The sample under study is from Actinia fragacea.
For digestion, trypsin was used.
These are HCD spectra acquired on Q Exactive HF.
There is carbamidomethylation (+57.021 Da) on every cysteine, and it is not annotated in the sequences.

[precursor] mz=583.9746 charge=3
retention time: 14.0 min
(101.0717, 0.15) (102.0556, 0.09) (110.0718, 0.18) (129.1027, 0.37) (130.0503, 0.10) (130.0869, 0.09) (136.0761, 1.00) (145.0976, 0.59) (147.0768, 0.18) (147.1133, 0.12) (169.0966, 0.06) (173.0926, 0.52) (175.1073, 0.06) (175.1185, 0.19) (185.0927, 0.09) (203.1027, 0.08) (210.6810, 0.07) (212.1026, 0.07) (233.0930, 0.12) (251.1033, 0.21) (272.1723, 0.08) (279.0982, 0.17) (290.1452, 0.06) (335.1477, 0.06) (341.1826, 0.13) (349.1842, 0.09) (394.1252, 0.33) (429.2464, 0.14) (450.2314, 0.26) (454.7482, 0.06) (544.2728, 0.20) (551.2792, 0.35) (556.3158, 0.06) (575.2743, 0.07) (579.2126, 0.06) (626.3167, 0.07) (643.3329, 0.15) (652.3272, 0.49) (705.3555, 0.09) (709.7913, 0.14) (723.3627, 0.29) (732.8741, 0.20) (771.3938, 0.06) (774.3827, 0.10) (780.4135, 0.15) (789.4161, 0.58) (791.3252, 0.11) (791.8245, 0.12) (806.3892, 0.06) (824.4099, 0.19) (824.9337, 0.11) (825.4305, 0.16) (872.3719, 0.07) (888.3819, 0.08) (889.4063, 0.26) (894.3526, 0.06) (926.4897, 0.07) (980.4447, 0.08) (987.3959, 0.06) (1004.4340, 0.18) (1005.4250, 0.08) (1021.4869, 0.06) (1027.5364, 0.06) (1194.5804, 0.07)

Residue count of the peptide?
It contains 17 residues.

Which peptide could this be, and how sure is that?
TALNRPATTTATTTSSR (0.99)

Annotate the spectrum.
a2 at 145.0976; internal PA at 169.0966; b2 at 173.0926; internal TT-CO at 175.1073; y1 at 175.1185; internal TT-H2O at 185.0927; internal TT at 203.1027; y3 at 349.1842; y4 at 450.2314; b9-H2O++ at 454.7482; y5 at 551.2792; b5 at 556.3158; y6 at 652.3272; y7-H2O at 705.3555; y7 at 723.3627; y14++ at 732.8741; y15-H2O++ at 780.4135; y15++ at 789.4161; y8-H2O at 806.3892; y8 at 824.4099; y16++ at 824.9337; y16++ isotope at 825.4305; y12 at 1194.5804

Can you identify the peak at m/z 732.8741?
m/z: 732.8741 | Ion: y14++ | Description: the last 14 residues (NRPATTTATTTSSR), charge 2+

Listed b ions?
b2 and b5.